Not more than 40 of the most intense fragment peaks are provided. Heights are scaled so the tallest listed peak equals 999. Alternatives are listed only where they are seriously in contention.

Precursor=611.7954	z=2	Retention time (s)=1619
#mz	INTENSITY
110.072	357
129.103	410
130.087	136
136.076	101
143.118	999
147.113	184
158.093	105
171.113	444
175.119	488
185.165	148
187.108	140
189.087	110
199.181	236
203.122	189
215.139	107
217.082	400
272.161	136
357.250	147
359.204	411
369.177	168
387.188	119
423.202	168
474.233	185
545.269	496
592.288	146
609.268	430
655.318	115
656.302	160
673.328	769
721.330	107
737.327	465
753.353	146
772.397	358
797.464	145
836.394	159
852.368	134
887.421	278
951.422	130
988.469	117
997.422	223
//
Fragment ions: [(175.119, "y1+"), (423.202, "y3+"), (609.268, "y5+"), (737.327, "y6+"), (836.394, "y7+"), (951.422, "y8+"), (171.113, "b2+"), (272.161, "b3+"), (387.188, "b4+"), (158.093, "y1-NH3+"), (359.204, "y3-CH4SO+"), (474.233, "y4-CH4SO+"), (545.269, "y5-CH4SO+"), (673.328, "y6-CH4SO+"), (772.397, "y7-CH4SO+"), (887.421, "y8-CH4SO+"), (988.469, "y9-CH4SO+"), (369.177, "b4-H2O+"), (143.118, "a2+")]
Ranked matches: {"GLTDVQADM[Oxidation]TR": 0.99}
Precursor error: +8.4 ppm
Explained intensity: 63%
Backbone bonds with an ion: 7 of 10
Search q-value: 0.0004
Source protein: Ciliary rootlet coiled-coil protein 2 (Crocc2, F6XLV1)
Position in protein: 245-255
Neutral mass: 1221.576 Da

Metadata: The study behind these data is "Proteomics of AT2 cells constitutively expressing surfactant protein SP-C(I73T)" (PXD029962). Sample species: Mus musculus. The sample: strain: C57BL/6J; material: isolated lung alveolar type 2 cells; genotype: wild type (WT/CreERT). Digest: trypsin. Precursors were fragmented using HCD; instrument: Q Exactive HF.